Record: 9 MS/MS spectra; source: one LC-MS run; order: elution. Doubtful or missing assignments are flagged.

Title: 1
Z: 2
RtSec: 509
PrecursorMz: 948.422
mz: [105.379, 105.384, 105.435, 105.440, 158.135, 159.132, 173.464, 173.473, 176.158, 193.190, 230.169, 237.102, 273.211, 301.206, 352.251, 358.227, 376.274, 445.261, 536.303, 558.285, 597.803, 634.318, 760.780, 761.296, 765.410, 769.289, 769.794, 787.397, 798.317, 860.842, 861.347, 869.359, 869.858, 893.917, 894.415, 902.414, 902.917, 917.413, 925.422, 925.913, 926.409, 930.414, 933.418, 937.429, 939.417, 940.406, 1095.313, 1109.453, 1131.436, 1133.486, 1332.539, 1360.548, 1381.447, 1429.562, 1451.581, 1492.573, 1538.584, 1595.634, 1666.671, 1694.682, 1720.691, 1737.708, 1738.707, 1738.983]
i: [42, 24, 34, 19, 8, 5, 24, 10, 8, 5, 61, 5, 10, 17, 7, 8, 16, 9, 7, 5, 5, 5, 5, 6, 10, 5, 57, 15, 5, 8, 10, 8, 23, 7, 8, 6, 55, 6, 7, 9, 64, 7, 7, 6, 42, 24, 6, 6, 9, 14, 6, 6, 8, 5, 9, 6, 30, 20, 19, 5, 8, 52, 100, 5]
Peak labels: y1 +K(+229.16) (376.27), y2 +C(+57.02) (536.30), y4 +QT (765.41), y7 +GC(+57.02)E(+21.98) (1133.49), y10 +GC(+57.02)T (1451.58), y12 +GS (1595.63), y12++ (798.32), b1 +(+229.16)-A (301.21), b2 +G (358.23), b3 +S (445.26), b9 (1131.44), b11 +QT (1360.55), y11-NH3++ (761.30), a1 (273.21), a11 (1332.54), precursor-H2O++ (939.42), intact tag (230.17)
What it could be:
* (+229.16)-AGSGC(+57.02)TGC(+57.02)EQTC(+57.02)K(+229.16), carrying a sodium ion in place of a proton (+21.982 Da) at an undetermined site 0.90
Source protein: lytic cellulose monooxygenase (C4-dehydrogenating) (CTHT_0022130, G0S408)

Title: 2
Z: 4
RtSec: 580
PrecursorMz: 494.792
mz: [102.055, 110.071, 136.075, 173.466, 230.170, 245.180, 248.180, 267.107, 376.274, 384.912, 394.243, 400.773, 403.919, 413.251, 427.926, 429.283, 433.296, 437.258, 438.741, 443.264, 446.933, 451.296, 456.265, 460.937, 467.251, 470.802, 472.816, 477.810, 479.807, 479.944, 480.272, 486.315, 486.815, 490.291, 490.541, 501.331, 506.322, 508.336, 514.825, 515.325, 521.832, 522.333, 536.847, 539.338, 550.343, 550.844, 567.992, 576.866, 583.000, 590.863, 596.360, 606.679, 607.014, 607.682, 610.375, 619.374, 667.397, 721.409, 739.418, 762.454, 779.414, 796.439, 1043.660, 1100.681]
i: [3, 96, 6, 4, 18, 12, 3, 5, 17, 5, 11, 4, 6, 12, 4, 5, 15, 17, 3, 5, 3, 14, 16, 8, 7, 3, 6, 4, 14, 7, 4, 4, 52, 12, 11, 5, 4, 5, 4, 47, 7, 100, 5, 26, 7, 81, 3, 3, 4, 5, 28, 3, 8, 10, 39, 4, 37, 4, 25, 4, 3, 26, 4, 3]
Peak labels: y1 +K(+229.16) (376.27), y2 +Y (539.34), y3 +A (610.38), y4 +E (739.42), y5++ +H(+57.02) (467.25), b4++ (400.77), b5++ +T (451.30), b6++ +A (486.82), b7 +A (1043.66), b7++ (522.33), b8++ +H(+57.02) (619.37), b8+++ (413.25), b9+++ +E (456.27), b10+++ +A (479.94), y4-H2O (721.41), b6-H2O++ (477.81), precursor-H2O++++ (490.29), precursor-NH3++++ (490.54), imm E (102.06), imm H (110.07), imm Y (136.08), intact tag (230.17)
What it could be:
* (+229.16)-K(+229.16)AAATAAH(+57.02)EAYK(+229.16) 0.70

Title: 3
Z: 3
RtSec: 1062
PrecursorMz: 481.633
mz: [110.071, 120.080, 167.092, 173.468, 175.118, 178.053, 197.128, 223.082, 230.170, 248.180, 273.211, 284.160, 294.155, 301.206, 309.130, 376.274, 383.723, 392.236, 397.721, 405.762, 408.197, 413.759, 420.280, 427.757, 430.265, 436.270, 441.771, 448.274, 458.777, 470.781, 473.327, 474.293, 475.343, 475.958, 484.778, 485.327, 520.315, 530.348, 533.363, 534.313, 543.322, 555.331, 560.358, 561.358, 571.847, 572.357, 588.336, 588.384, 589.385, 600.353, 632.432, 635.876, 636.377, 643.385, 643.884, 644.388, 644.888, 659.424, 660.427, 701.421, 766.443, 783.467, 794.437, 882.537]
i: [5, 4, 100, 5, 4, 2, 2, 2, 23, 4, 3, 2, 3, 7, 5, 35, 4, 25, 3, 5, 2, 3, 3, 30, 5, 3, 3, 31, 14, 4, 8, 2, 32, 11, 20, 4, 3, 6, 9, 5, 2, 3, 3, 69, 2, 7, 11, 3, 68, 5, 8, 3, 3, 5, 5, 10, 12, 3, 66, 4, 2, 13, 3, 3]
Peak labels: y1 +K(+229.16) (376.27), y2 +V (475.34), y3 +N (589.39), y4 +H(+57.02) (783.47), y4++ (392.24), y5 +V (882.54), y5++ (441.77), y7++ +FL (571.85), b1 +(+229.16)-A (301.21), b2 +F (448.27), b3 +L (561.36), b4 +V (660.43), b5++ +H(+57.02) (427.76), b6++ +N (484.78), b7++ +V (534.31), y3-NH3 (572.36), y4-NH3 (766.44), y4-NH3++ (383.72), b2-H2O (430.27), a1 (273.21), a2 (420.28), a3 (533.36), a4 (632.43), precursor-NH3+++ (475.96), int VH(+57.02) (294.16), int H(+57.02)N (309.13), int VH(+57.02)N (408.20), imm H (110.07), imm F (120.08), intact tag (230.17)
What it could be:
* (+229.16)-AFLVH(+57.02)NVK(+229.16) 0.90
Formula: C62[13C]8H113N15[15N]2O15 | Source protein: 60S ribosomal protein L32-like protein (CTHT_0027000, G0S6V4) | Order not fixed by the main ion series: none

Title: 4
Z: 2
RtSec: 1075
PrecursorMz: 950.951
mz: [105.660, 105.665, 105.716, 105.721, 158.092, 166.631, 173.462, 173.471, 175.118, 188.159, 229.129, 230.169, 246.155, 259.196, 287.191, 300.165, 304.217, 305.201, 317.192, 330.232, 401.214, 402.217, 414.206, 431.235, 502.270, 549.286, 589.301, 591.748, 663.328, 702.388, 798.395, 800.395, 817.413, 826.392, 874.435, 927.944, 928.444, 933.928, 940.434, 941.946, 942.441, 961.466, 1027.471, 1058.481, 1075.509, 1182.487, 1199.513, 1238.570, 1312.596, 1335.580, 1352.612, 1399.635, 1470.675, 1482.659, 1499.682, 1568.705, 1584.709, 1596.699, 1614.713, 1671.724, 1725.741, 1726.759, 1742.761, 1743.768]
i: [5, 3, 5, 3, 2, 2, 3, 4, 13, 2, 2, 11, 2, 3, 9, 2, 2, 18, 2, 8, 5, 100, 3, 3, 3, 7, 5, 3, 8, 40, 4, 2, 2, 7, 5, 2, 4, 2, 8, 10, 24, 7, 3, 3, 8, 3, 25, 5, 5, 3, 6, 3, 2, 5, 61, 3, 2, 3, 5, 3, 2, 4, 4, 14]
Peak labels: y1 +R (175.12), y2 +A (246.16), y3 +A (317.19), y4 +N (431.24), y5 +A (502.27), y6 +S (589.30), y7 +I (702.39), y8 +D (817.41), y9 +G (874.44), y10 +S (961.47), y11 +N (1075.51), y12 +Y (1238.57), y13 +N (1352.61), y14 +F (1499.68), y15 +N(+0.98) (1614.71), b1 +(+229.16)-G (287.19), b2 +N(+0.98) (402.22), b3 +F (549.29), b4 +N (663.33), b5 +Y (826.39), b6 +N (940.43), b7 +S (1027.47), b9 +GD (1199.51), b10 +I (1312.60), b11 +S (1399.64), b12 +A (1470.68), b13 +N (1584.71), y1-NH3 (158.09), y2-NH3 (229.13), y3-NH3 (300.17), y4-NH3 (414.21), y8-NH3 (800.40), y11-NH3 (1058.48), y13-NH3 (1335.58), y14-NH3 (1482.66), y15-H2O (1596.70), b9-NH3 (1182.49), a1 (259.20), a5 (798.40), precursor-H2O++ (941.95), precursor-NH3++ (942.44), intact tag (230.17)
What it could be:
* (+229.16)-GN(+0.98)FNYNSGDISANAAR 0.99
Formula: C77[13C]4H122N23[15N]O29 | Source protein: Beta-xylanase (CTHT_0050050, G0SBF1) | Order not fixed by the main ion series: none

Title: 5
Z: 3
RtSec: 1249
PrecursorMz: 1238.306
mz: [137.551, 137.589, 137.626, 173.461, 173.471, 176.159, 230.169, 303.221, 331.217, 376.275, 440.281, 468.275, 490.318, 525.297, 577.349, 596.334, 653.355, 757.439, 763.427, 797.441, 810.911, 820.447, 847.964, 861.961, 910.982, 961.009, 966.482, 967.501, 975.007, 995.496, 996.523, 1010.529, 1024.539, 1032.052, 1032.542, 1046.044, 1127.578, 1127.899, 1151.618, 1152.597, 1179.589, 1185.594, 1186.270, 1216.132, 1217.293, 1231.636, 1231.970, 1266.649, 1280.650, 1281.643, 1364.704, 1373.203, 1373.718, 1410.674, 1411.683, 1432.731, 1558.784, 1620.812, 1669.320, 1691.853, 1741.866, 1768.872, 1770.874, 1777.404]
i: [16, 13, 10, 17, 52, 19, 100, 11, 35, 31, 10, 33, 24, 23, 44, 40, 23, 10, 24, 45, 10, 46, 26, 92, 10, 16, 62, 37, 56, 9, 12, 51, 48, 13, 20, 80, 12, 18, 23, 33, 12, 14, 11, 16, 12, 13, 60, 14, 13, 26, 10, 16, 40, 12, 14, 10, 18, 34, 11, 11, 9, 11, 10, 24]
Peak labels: y1 +K(+229.16) (376.28), y2 +N (490.32), y3 +S (577.35), y4 +W (763.43), y5 +G (820.45), y7 +GF (1024.54), y8 +Q (1152.60), y9 +E (1281.64), y10 +E (1410.67), y12 +PI (1620.81), y12++ (810.91), y13 +A (1691.85), y19++ (1266.65), y21++ +NV (1373.20), b1 +(+229.16)-T (331.22), b2 +H (468.28), b3 +G (525.30), b4 +A (596.33), b5 +G (653.36), b8 +PTD (966.48), b10 +NV (1179.59), b12++ +GK(+229.16) (797.44), b13++ +E (861.96), b15++ +PE (975.01), b16++ +A (1010.53), b17++ +A (1046.04), y21-NH3++ (1364.70), b26-H2O++ (1558.78), a1 (303.22), a2 (440.28), precursor-H2O+++ (1231.64), precursor-NH3+++ (1231.97), intact tag (230.17), y10 iso1 (1411.68)
What it could be:
* (+229.16)-THGAGPTDNVGK(+229.16)EPEAAPIEEQGFGWSNK(+229.16) selected as M+2 0.99
Formula: C155[13C]12H255N40[15N]3O52 | Source protein: Catalase-peroxidase (katG, G0SFS6) | Order not fixed by the main ion series: P6-D8, N9-V10, G11-K12, P14-E15, P18-I19, G23-F24

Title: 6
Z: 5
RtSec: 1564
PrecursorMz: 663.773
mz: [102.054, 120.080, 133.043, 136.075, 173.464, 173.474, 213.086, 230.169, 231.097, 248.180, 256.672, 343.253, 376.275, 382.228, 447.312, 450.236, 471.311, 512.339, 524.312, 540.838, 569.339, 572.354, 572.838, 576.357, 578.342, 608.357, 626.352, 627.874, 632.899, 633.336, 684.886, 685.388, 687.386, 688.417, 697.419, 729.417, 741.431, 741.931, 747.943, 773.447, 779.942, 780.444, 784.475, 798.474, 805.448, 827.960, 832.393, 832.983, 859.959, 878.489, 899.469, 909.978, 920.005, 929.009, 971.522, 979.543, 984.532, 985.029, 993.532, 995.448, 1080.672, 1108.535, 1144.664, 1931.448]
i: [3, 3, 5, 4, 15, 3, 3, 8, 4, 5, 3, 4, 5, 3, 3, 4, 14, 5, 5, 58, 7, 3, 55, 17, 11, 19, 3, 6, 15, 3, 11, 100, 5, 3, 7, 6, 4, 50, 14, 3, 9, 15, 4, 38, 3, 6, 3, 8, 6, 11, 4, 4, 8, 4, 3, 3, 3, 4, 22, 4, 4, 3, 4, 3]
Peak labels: y5 (633.34), y7++ +GK(+229.16) (524.31), y8 +P (1144.66), y8++ (572.84), y8+++ (382.23), y9++ +A (608.36), y11++ +EL (729.42), y12++ +T (779.94), y13++ +C(+57.02) (859.96), b1 +(+229.16)-I (343.25), b2 +Q (471.31), b6++ (578.34), b7++ +V (627.87), b8++ +D (685.39), b9++ +I (741.93), b10++ +L (798.47), b11++ +C(+57.02) (878.49), b12++ +T (929.01), b13++ +E (993.53), y8-CH4SO (1080.67), y8-CH4SO++ (540.84), y9-CH4SO++ (576.36), y11-CH4SO++ (697.42), y12-CH4SO++ (747.94), y13-CH4SO++ (827.96), b6-H2O++ (569.34), b12-H2O++ (920.01), b13-H2O++ (984.53), int PD (213.09), int TE (231.10), int PGK(+229.16) (512.34), int DDK(+229.16)V (687.39), int PDDK(+229.16)VD (899.47), imm E (102.05), imm C(cam) (133.04), intact tag (230.17), y12++ iso1 (780.44), b13-H2O++ iso1 (985.03)
What it could be:
* (+229.16)-IQPDDK(+229.16)VDILC(+57.02)TELAPGK(+229.16)PITM(+15.99)R selected as M+1 0.99
Formula: C137[13C]12H252N33[15N]3O43S2 | Source protein: Aconitate hydratase, mitochondrial (CTHT_0048840, G0SB45) | Order not fixed by the main ion series: P3-K6, G17-K18, P19-R23

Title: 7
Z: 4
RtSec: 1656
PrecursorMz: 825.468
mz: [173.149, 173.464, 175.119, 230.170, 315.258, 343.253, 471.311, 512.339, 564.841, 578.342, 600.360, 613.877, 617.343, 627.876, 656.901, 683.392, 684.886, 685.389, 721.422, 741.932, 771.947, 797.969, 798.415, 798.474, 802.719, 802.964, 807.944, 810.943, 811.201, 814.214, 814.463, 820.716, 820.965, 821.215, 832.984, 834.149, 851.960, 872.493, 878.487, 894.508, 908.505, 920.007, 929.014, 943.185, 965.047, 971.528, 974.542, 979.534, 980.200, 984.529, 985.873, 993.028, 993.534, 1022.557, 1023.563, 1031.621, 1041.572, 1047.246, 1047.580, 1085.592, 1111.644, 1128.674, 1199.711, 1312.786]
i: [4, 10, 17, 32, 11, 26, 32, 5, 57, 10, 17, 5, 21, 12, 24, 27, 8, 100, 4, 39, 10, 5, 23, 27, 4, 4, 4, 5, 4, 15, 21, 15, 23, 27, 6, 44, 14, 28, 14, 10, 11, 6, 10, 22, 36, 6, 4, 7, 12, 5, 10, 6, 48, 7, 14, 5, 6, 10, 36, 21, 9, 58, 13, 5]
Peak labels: y1 +R (175.12), y5 (617.34), y7 +GK(+229.16) (1031.62), y8 +P (1128.67), y8++ (564.84), y9 +A (1199.71), y9++ (600.36), y10 +L (1312.79), y10++ (656.90), y11++ +E (721.42), y12++ +T (771.95), y13++ +C(+57.02) (851.96), y14++ +L (908.51), y15++ +I (965.05), y16++ +D (1022.56), y18+++ +K(+229.16)V (834.15), y19+++ +D (872.49), y21+++ +PD (943.19), y22+++ +Q (985.87), b1 +(+229.16)-I (343.25), b2 +Q (471.31), b4 +PD (683.39), b5 +D (798.42), b6++ +K(+229.16) (578.34), b7++ +V (627.88), b8++ +D (685.39), b9++ +I (741.93), b10++ +L (798.47), b11++ +C(+57.02) (878.49), b12++ +T (929.01), b13++ +E (993.53), b15++ +LA (1085.59), b18+++ +PGK(+229.16) (894.51), y8-NH3 (1111.64), b12-H2O++ (920.01), b13-H2O++ (984.53), a1 (315.26), precursor-H2O++++ (820.72), precursor-NH3++++ (820.97), int PGK(+229.16) (512.34), intact tag (230.17), precursor-NH3++++ iso1 (821.22)
What it could be:
* (+229.16)-IQPDDK(+229.16)VDILC(+57.02)TELAPGK(+229.16)PITMR selected as M+1 0.99
Formula: C137[13C]12H252N33[15N]3O42S2 | Source protein: Aconitate hydratase, mitochondrial (CTHT_0048840, G0SB45) | Order not fixed by the main ion series: P3-D4, G17-K18, P19-M22

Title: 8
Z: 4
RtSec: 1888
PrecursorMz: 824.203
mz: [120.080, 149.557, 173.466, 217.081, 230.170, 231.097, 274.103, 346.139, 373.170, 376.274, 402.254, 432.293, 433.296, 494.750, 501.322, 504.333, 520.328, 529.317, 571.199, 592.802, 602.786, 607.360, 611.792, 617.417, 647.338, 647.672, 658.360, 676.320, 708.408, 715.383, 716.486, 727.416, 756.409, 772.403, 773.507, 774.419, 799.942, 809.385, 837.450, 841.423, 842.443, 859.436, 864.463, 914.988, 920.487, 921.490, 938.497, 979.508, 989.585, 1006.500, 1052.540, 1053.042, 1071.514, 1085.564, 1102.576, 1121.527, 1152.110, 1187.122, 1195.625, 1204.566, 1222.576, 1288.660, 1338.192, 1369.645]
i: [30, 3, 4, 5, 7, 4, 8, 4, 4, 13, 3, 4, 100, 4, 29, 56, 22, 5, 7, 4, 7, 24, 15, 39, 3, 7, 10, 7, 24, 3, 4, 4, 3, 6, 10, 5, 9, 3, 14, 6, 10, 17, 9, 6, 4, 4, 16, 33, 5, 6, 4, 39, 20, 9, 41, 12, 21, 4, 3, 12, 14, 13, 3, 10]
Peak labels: y1 +K(+229.16) (376.27), y2 +G (433.30), y3 +A (504.33), y4 +L (617.42), y5 +V (716.49), y6 +G (773.51), y8 +SE (989.59), b2 +(+229.16)-TA (402.25), b3 +V (501.32), b5 +PE (727.42), b6 +N(+0.98) (842.44), b9 +GGD (1071.51), b12++ +IGK(+229.16) (799.94), b13++ +E (864.46), b14++ +T (914.99), b15++ +E (979.51), b16++ +F (1053.04), b17++ +V (1102.58), b18++ +V (1152.11), b19++ +S (1195.63), b21++ +EG (1288.66), b22++ +V (1338.19), b19-NH3++ (1187.12), int SE (217.08), int ET (231.10), int SEG (274.10), int VSEG (373.17), int PEN(+0.98)GGD (571.20), imm F (120.08), intact tag (230.17)
What it could be:
* (+229.16)-TAVPEN(+0.98)GGDIGK(+229.16)ETEFVVSEGVLAGK(+229.16) selected as M+2 0.90
Formula: C137[13C]12H242N31[15N]3O48 | Source protein: Dipeptidyl peptidase 3 (CTHT_0009590, G0S0D1) | Order not fixed by the main ion series: T1-A2, P4-E5, G7-D9, I10-K12

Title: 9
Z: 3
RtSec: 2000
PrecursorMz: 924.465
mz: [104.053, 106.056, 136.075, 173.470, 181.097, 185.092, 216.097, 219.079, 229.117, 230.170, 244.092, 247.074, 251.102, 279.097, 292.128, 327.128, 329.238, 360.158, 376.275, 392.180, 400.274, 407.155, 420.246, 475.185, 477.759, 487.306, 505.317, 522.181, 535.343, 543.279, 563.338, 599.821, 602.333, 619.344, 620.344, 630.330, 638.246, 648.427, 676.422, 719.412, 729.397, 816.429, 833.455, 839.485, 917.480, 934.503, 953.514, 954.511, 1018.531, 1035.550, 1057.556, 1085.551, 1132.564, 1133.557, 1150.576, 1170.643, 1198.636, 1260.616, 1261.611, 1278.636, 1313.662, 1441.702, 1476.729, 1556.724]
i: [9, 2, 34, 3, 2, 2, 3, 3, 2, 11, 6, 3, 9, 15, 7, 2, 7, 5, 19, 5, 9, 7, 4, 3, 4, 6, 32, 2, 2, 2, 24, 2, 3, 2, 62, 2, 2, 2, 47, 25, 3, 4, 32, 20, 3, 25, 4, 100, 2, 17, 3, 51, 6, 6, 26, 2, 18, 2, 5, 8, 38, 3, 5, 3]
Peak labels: y1 +K(+229.16) (376.28), y2 +E (505.32), y3 +D (620.34), y4 +V (719.41), y5 +N (833.46), y6 +T (934.50), y7 +T (1035.55), y8 +D (1150.58), y9 +Q (1278.64), y10 +Y (1441.70), y11 +D (1556.72), b1 +(+229.16)-V (329.24), b2 +A (400.27), b3 +Y (563.34), b4 +L (676.42), b5 +Y (839.49), b6 +D (954.51), y2-H2O (487.31), y3-H2O (602.33), y5-NH3 (816.43), y6-NH3 (917.48), y7-NH3 (1018.53), y8-H2O (1132.56), y8-NH3 (1133.56), y9-H2O (1260.62), y9-NH3 (1261.61), a3 (535.34), a4 (648.43), int TN (216.10), int ID (229.12), int QD (244.09), int YD-CO (251.10), int YD (279.10), int YQ (292.13), int LYD (392.18), int DYQ (407.16), int DYQD (522.18), imm M (104.05), imm Y (136.08), intact tag (230.17)
What it could be:
* (+229.16)-VAYLYDM(+15.99)IDYQDTTNVDEK(+229.16) selected as M+1 0.90
Formula: C117[13C]8H190N24[15N]2O42S | Source protein: Putative mitochondrial peroxiredoxin prx1 protein (CTHT_0047710, G0SAT5) | Order not fixed by the main ion series: M7-I8

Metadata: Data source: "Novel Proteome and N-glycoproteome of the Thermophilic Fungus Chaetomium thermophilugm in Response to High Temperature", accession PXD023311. Sample source (organism): Thermochaetoides thermophila. Recorded for this sample: strain: CGMCC 3.17990; material: mycelium; medium: CCM medium; time: 3 days growth; temperature: 30, 50 and 55 °C mixed in one TMT set; fraction: 11. Protease used: trypsin. Mass spectrometer Q Exactive Plus, fragmentation HCD.